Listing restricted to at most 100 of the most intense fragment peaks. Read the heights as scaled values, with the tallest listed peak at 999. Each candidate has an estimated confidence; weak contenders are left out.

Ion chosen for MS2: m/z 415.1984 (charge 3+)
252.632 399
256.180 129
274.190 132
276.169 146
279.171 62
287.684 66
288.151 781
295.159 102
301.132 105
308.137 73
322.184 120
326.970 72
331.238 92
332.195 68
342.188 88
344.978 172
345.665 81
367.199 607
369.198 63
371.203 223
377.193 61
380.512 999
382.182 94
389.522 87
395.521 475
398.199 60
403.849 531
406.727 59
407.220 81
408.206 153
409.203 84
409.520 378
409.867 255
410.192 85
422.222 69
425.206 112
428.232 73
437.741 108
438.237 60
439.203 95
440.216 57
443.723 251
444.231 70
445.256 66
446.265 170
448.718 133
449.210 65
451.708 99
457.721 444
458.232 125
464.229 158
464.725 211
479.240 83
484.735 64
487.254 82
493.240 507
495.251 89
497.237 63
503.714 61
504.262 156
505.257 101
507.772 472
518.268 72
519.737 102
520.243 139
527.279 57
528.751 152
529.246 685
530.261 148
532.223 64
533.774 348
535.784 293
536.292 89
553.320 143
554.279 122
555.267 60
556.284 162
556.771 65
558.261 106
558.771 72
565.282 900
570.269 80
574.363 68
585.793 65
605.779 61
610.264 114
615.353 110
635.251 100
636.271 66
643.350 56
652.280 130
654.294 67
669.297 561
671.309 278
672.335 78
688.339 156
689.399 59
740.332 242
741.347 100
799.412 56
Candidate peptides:
1) NARPDDAHYGK - confident
Modifications: none
Formula: C52H78N18O18
Theoretical neutral mass: 1242.5741 Da
Precursor mass error: -0.6 ppm
Bonds covered: 6 of 10
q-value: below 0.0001
Order taken from the database: A2-R3, P4-D5, Y9-K11
Fragment annotation: 367.199 y_3 | 504.262 y_4 | 252.632 y_4^2 | 288.151 y_5^2 | 345.665 y_6^2 | 451.708 y_8^2 | 565.282 y_10^2 | 342.188 b_3 | 554.279 b_5 | 669.297 b_6 | 740.332 b_7 | 439.203 b_8^2 | 558.261 y_5-17 | 422.222 b_4-17 | 652.280 b_6-17 | 409.203 prec-18^3 | 409.520 prec-17^3

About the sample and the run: The sample analysed here came from Myxococcus xanthus. Sample details: material: cells; treatment: biotin 100 µM and cephalexin 35 µg/ml; time: 4 h; medium: 1% CTT liquid medium; extract: streptavidin enrichment of biotinylated proteins, on-bead tryptic digest. Peptides were generated by digestion with trypsin. The measurements used Orbitrap Exploris 480 as the mass spectrometer and HCD for fragmentation.